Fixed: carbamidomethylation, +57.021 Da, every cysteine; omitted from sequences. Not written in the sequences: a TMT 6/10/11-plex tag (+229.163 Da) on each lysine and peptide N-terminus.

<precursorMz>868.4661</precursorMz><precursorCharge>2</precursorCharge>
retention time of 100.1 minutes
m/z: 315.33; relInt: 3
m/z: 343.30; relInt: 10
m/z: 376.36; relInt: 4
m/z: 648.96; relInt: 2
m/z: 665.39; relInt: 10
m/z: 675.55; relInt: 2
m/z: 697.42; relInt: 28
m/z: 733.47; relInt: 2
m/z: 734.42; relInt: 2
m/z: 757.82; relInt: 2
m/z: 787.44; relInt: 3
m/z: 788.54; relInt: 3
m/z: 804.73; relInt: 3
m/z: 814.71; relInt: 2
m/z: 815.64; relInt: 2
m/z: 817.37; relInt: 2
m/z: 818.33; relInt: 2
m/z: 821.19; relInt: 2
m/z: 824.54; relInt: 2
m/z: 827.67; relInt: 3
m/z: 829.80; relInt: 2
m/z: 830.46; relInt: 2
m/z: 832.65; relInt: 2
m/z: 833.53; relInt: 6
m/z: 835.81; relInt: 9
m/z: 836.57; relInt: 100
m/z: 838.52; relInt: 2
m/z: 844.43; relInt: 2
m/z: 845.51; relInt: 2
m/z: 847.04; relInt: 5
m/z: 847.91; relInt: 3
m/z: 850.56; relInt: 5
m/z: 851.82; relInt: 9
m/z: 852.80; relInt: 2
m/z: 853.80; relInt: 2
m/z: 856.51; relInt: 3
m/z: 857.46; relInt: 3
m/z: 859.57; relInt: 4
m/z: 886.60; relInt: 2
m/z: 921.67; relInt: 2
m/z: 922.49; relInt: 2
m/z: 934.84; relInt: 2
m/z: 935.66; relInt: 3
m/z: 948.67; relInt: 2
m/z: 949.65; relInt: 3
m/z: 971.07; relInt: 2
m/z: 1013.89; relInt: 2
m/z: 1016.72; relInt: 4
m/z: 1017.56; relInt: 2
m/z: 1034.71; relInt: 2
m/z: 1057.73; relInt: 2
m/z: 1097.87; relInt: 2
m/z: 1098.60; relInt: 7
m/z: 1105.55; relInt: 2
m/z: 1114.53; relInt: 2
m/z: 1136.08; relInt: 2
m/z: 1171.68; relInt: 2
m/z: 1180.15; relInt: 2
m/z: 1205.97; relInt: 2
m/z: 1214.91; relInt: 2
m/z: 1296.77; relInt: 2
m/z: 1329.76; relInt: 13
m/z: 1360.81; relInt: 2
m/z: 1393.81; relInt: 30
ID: LPPYSSQLVM[+15.9949]AER
Match probability: 0.90
Other possibilities: none found
Modified residues: oxidation on M10
Precursor mass error: -0.1 ppm
Bond coverage: 3 of 12
Measured neutral mass: 1734.918 Da
Stretches of unproven order: P2-S5, S6-V9, M10-R13
Peak annotations: 315.33 is a(1); 343.30 is b(1); 697.42 is y(12)++; 787.44 is b(5); 856.51 is b(6)-H2O; 859.57 is p-H2O++; 949.65 is y(8); 1098.60 is b(8)-NH3; 1214.91 is b(9); 1393.81 is y(12)

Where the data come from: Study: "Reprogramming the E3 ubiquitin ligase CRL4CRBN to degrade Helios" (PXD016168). Taxonomy: Homo sapiens. Recorded for this sample: run type: fraction series; strain: Jurkat; material: cells; health: T-cell acute lymphoblastic leukemia cell line; time: 4 hours; tmt channels: vehicle (DMSO) x3, ALV1 1 µM, ALV2 1 µM; fraction: 16. Protease used: trypsin. The mass spectrometer used was Orbitrap Fusion Lumos, with CID as the fragmentation method. The fragment scans are low resolution (about ±0.5 m/z).